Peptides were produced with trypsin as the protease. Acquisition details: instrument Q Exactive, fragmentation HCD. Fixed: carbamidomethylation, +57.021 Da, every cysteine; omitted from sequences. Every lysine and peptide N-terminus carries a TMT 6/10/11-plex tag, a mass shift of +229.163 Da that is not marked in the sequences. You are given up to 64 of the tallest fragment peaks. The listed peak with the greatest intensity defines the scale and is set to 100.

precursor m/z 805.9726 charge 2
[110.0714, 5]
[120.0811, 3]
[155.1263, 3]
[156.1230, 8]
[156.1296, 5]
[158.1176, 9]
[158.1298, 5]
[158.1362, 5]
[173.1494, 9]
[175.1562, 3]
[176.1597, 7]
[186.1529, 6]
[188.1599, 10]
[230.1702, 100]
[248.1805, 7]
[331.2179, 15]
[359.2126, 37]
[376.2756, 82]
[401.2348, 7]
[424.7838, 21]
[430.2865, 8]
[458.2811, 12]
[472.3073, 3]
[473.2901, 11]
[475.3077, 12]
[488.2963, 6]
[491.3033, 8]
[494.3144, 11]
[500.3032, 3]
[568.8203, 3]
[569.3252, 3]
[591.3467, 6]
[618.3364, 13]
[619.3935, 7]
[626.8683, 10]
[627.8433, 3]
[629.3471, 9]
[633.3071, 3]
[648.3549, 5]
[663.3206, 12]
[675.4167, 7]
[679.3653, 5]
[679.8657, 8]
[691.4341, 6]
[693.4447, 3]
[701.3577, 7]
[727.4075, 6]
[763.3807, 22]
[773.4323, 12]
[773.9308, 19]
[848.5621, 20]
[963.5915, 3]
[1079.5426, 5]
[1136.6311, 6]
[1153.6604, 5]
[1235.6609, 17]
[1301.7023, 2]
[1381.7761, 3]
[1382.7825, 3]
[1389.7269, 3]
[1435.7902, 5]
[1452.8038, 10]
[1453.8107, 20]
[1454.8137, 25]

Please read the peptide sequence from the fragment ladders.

Precursor m/z = 805.9726, charge = 2+, neutral mass = 1609.931 Da.

y series, reading in from the C-terminus, initial value water plus a proton (19.018):
y1 376.2756: +357.2578 = K(+229.16)
y2 491.3033: +115.0277 = D
y3 848.5621: +357.2588 = K(+229.16)
y4 963.5915: +115.0294 = D
y5 1153.6604: +190.0689 = W(+3.99)
Subtract the last y ion from the whole peptide (MH+): 457.28 = tentatively D + L/I, or E + V, after taking off the terminal +229.16, order unknown

b series, N-terminal end first, starting from the mass of a proton (1.007):
b1 359.2126: +358.2053 = E with the terminal +229.16
b2 458.2811: +99.0685 = V
b3 648.3549: +190.0738 = W(+3.99)
b4 763.3807: +115.0258 = D
b6 1235.6609: +472.2802 = tentatively D + K(+229.16), order unknown
Gap from the last b ion to MH+ - H2O: 357.27 = K(+229.16)

The matching sequence is EVW(kyn)DKDK, which has a calculated mass of 1609.928 Da.

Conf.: 0.90
Fragment annotation: y1+ (376.2756), y2+ (491.3033), y3+ (848.5621), y4+ (963.5915), y5+ (1153.6604), y6++ (626.8683), b1+ (359.2126), b2+ (458.2811), b3+ (648.3549), b4+ (763.3807), b6+ (1235.6609), b6++ (618.3364), y2-H2O+ (473.2901), y5-NH3+ (1136.6311), y5-NH3++ (568.8203), a1+ (331.2179), a2+ (430.2865), whole tag (230.1702), y5-NH3++ M+1 (569.3252)